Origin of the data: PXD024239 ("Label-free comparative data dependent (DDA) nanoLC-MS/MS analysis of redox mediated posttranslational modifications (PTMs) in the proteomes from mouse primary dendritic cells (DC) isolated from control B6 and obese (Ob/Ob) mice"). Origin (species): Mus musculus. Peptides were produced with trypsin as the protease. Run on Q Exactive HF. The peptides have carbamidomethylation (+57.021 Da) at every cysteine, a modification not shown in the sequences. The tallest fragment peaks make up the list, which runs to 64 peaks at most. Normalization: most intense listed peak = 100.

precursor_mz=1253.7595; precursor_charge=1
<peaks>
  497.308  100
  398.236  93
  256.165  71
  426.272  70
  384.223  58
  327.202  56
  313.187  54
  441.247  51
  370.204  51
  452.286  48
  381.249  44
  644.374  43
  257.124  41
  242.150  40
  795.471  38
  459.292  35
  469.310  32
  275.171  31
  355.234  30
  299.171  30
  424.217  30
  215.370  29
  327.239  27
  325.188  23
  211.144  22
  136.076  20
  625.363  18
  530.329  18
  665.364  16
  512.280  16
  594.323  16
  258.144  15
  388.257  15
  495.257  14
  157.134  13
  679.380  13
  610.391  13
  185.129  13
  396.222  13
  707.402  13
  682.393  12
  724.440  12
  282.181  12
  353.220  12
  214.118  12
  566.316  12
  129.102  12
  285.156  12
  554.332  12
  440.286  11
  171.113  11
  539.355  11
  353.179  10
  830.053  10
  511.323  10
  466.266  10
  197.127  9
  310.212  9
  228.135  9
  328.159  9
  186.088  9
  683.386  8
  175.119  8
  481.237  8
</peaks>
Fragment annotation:
275.171 y2
388.257 y3
459.292 y4
530.329 y5
644.374 y6
185.129 b2
256.165 b3
355.234 b4
426.272 b5
497.308 b6
610.391 b7
724.440 b8
795.471 b9
129.102 y1-H2O
707.402 b8-NH3
157.134 a2
327.239 a4
469.310 a6
242.150 internal-AAV
257.124 internal-NAA
299.171 internal-AIN
313.187 internal-AIQ
384.223 internal-AAIQ
First choice: LAAVAAINAAIQK, probability 99%
Share of listed intensity explained: 50%
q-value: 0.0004
Observed mass: 1252.752 Da
Order not fixed by the main ion series: L1-A2, Q12-K13